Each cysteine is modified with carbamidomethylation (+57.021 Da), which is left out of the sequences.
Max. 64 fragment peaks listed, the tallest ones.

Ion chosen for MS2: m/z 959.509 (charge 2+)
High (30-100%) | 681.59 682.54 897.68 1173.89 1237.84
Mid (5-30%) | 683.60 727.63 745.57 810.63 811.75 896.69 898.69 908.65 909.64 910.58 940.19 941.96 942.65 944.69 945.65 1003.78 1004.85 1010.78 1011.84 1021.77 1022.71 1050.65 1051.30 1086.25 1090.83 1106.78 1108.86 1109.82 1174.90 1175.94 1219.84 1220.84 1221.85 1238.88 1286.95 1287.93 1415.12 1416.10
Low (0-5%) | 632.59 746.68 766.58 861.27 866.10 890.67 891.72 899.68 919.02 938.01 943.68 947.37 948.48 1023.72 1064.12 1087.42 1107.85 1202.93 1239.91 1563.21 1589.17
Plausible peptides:
1. SPATFQIYISEPPGVGVR (probable)
Calculated mass: 1916.9996 Da | Share of listed intensity explained: 73% | Bond coverage: 6 of 17 | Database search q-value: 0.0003 | Precursor neutral mass: 1917.003 Da
Fragment matches:
- b6, 632.59
- y7, 681.59
- y7 M+1, 682.54
- b7-H2O, 727.63
- b7, 745.57
- b7 M+1, 746.68
- y8, 810.63
- y8 M+1, 811.75
- b8-H2O, 890.67
- b8-NH3, 891.72
- y9, 897.68
- y9 M+1, 898.69
- b8, 908.65
- b8 M+1, 909.64
- b9-H2O, 1003.78
- y10, 1010.78
- y10 M+1, 1011.84
- b9, 1021.77
- b9 M+1, 1022.71
- b10-H2O, 1090.83
- b10, 1108.86
- b10 M+1, 1109.82
- y11, 1173.89
- y11 M+1, 1174.90
- b11-H2O, 1219.84
- b11-H2O M+1, 1220.84
- b11, 1237.84
- b11 M+1, 1238.88
- y12, 1286.95

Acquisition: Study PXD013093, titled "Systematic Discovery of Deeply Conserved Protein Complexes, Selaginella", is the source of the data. Sample origin: Selaginella moellendorffii. Native extract in Tris/NaCl/NP40 buffer; SEC or triple-column ion exchange (PolyWax, PolyWax, PolyCAT) HPLC fractionation; SP3 or ultrafiltration buffer exchange, reduction/alkylation, trypsin digest, C18 desalting; 75 min data-dependent LC-MS/MS on Orbitrap Fusion/Lumos. Sample details: run type: fraction series; material: green tissue; extract: native protein extract, size exclusion chromatography; fraction: SEC fraction 30. Enzyme used for proteolysis: trypsin. Data acquired on Orbitrap Fusion Lumos. Expect fragment mass errors of up to 0.5 m/z.